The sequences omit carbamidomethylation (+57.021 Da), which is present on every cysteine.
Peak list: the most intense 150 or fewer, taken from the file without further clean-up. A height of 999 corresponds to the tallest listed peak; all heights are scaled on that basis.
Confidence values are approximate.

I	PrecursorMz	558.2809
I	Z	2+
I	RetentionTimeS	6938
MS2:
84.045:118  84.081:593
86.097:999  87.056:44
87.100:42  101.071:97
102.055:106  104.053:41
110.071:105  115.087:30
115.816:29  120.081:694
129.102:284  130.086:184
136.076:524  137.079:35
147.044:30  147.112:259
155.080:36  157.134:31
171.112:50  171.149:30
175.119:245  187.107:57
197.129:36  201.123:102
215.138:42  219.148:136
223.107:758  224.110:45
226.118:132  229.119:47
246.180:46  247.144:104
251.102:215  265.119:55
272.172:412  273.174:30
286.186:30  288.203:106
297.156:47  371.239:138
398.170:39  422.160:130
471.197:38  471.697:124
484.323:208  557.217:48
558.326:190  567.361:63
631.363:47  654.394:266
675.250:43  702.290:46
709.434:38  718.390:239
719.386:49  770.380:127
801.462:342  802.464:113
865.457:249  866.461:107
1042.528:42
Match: SYFSM[Oxidation]LVPR (confidence 99%)
Modified residues: oxidation on M5 | Elemental formula: C51H78N12O14S | Monoisotopic mass: 1114.5481 Da | Mass error: -0.8 ppm | Bonds covered: 7 of 8 | Protein: Protein phosphatase 1 regulatory subunit 12B (Ppp1r12b, Q8BG95) | Organism: Mus musculus | Precursor neutral mass: 1114.547 Da
Assigned peaks: 175.119 -> y1 +R | 272.172 -> y2 +P | 371.239 -> y3 +V | 484.323 -> y4 +L | 631.363 -> y5 +M[Oxidation] | 718.390 -> y6 +S | 865.457 -> y7 +F | 251.102 -> b2 +SY | 398.170 -> b3 +F | 567.361 -> y5-64 | 654.394 -> y6-64 | 801.462 -> y7-64 | 223.107 -> a2 | 197.129 -> internal VP | 86.097 -> immonium L/I | 104.053 -> immonium M | 120.081 -> immonium F | 136.076 -> immonium Y | 87.100 -> immonium L/I M+1 | 137.079 -> immonium Y M+1 | 224.110 -> a2 M+1 | 273.174 -> y2 M+1 | 802.464 -> y7-64 M+1 | 866.461 -> y7 M+1

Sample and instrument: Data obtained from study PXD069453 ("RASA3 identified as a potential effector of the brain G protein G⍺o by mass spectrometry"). The sample analysed here came from Mus musculus. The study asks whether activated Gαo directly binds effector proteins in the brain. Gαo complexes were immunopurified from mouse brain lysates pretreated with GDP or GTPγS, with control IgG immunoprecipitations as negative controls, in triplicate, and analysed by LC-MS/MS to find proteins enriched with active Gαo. Experimental condition: material: whole brain lysate immunoprecipitate; treatment: anti-Gαo IP, GDP; dose: 100 µM nucleotide; extract: gel plug in-gel tryptic digest. enzyme=trypsin. Spectrometer: Q Exactive Plus.